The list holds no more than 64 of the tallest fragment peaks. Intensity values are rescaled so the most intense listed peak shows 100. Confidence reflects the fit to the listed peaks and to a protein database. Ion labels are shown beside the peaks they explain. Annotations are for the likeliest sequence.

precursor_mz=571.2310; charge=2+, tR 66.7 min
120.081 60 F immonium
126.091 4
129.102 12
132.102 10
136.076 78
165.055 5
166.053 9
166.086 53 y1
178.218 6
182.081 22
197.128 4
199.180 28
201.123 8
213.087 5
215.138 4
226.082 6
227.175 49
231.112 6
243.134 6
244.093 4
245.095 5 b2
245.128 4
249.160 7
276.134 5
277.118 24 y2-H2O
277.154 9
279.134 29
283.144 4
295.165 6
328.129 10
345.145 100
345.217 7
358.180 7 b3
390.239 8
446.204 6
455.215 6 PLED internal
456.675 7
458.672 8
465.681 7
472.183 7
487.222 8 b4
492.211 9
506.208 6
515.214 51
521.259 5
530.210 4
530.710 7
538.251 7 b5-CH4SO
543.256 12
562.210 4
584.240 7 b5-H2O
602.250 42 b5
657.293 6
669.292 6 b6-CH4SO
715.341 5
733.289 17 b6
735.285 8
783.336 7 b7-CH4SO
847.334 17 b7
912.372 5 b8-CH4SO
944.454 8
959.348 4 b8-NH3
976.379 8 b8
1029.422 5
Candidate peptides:
  M[Oxidation]PLEDMNEF | secure, 99%
PTMs: oxidation on M1
Formula: C48H72N10O18S2
Theoretical neutral mass: 1140.4467 Da
Mass error: +0.6 ppm
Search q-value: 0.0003
Precursor neutral mass: 1140.447 Da

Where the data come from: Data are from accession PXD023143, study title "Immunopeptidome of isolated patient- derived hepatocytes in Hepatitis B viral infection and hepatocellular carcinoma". Biological source: Homo sapiens. The peptides were not produced by a protease digestion step. These are HCD spectra acquired on Orbitrap Fusion Lumos.